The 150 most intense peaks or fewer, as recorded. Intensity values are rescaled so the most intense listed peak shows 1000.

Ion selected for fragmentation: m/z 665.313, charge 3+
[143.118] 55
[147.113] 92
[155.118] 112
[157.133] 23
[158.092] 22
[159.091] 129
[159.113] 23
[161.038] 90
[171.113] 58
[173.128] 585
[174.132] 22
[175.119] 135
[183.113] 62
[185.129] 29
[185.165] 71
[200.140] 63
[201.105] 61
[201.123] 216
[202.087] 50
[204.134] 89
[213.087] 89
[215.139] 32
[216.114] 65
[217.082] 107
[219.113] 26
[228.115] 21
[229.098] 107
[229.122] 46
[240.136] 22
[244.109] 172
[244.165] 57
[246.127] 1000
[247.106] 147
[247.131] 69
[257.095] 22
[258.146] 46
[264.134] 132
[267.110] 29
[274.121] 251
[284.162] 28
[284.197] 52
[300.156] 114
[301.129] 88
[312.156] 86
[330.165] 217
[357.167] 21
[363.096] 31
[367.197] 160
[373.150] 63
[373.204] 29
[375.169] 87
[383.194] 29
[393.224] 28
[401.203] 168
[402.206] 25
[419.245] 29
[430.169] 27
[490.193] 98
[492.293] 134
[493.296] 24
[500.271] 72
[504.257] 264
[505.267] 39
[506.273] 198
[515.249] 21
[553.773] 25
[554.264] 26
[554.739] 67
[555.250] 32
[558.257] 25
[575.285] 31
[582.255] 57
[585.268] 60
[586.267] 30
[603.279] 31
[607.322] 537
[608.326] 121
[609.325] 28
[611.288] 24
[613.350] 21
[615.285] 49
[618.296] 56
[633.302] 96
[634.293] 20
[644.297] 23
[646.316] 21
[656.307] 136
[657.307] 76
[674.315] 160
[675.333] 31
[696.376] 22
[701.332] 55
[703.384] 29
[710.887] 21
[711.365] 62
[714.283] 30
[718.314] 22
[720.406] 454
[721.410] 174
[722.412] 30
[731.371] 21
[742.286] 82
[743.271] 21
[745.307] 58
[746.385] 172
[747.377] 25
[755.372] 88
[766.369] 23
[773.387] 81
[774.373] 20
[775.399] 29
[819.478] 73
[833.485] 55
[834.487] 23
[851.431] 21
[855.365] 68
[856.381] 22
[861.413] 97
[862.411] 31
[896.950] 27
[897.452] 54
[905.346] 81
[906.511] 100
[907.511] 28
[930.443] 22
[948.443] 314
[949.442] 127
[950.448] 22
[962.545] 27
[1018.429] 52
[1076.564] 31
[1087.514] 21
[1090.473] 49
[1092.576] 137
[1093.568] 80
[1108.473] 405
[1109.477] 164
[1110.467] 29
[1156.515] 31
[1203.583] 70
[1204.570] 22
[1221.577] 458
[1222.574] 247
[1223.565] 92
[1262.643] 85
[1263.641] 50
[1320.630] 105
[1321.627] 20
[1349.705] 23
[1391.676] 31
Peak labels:
| m/z | ion |
|---|---|
| 147.113 | y1 +K |
| 204.134 | y2 +G |
| 367.197 | y3 +Y |
| 504.257 | y4 +H |
| 633.302 | y5 +E |
| 746.385 | y6 +L |
| 861.413 | y7 +D |
| 948.443 | y8 +S |
| 1108.473 | y9 +C[Carbamidomethyl] |
| 554.739 | y9²⁺ |
| 1221.577 | y10 +L |
| 611.288 | y10²⁺ |
| 1320.630 | y11 +V |
| 1391.676 | y12 +A |
| 274.121 | b2 +C[Carbamidomethyl]L |
| 375.169 | b3 +T |
| 490.193 | b4 +D |
| 603.279 | b5 +L |
| 674.315 | b6 +A |
| 773.387 | b7 +V |
| 615.285 | y5-H2O |
| 930.443 | y8-H2O |
| 1090.473 | y9-H2O |
| 585.268 | b5-H2O |
| 656.307 | b6-H2O |
| 755.372 | b7-H2O |
| 246.127 | a2 |
| 575.285 | a5 |
| 284.197 | internal-LAV |
| 300.156 | internal-DLA |
| 312.156 | internal-LTD-H2O |
| 330.165 | internal-LTD |
| 363.096 | internal-C[Carbamidomethyl]SD |
| 401.203 | internal-TDLA |
| 430.169 | internal-EHY |
| 247.131 | a2 isotope |
| 402.206 | internal-TDLA isotope |
| 586.267 | b5-H2O isotope |
| 657.307 | b6-H2O isotope |
| 862.411 | y7 isotope |
| 949.442 | y8 isotope |
| 950.448 | y8 2nd isotope |
| 1109.477 | y9 isotope |
| 1222.574 | y10 isotope |
| 1321.627 | y11 isotope |
Rank 1: C[Carbamidomethyl]LTDLAVLC[Carbamidomethyl]SDLEHYGK [high]
Modified residues: carbamidomethylation on C1 and carbamidomethylation on C9
Elemental formula: C85H136N22O29S2
Observed mass: 1992.917 Da

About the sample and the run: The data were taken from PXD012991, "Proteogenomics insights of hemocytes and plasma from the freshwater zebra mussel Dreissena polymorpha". organism=Dreissena polymorpha. Peptides were generated by digestion with trypsin. The instrument used was Q Exactive.